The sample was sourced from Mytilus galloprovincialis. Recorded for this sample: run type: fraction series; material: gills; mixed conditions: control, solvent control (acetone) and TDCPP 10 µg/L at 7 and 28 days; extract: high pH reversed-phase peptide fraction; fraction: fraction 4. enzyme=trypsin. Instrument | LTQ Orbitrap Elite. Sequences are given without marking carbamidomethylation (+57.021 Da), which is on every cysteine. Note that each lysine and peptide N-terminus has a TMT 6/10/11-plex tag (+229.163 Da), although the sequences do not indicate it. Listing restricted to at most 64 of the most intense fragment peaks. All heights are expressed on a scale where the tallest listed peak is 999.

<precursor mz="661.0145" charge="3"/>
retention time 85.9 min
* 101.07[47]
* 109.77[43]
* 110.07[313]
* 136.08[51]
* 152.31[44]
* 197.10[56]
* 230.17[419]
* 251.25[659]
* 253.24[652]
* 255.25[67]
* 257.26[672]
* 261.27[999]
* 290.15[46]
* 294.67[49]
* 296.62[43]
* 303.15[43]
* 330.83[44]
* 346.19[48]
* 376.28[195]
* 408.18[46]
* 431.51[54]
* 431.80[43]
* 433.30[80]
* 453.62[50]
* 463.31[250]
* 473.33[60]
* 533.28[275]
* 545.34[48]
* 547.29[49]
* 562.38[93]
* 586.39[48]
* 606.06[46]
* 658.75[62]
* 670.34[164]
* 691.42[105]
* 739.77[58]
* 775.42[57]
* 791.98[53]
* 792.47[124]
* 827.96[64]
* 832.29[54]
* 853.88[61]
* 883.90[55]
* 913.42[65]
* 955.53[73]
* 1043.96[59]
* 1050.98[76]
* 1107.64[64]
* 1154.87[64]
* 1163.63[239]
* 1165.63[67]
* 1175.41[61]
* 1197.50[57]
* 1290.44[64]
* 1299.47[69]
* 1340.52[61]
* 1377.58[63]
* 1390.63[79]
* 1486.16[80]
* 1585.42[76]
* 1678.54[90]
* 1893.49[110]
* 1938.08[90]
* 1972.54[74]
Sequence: TSDHQDLYTEVSK
Assignment confidence: 99%
Mods: only the fixed ones
Molecular formula: C80[13C]8H139N19[15N]2O30
Error: +0.5 ppm
Cleavages seen: 9 of 12
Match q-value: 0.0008
Source protein: Uncharacterized protein (MGAL_10B072946, A0A8B6GGX9)
Location: 323-335
Measured neutral mass: 1980.022 Da
Fragment matches:
101.07: imm(Q)
110.07: imm(H)
136.08: imm(Y)
230.17: whole tag
376.28: y1
463.31: y2
533.28: b3
562.38: y3
670.34: b4
691.42: y4
792.47: y5
913.42: b6
955.53: y6
1165.63: y8-H2O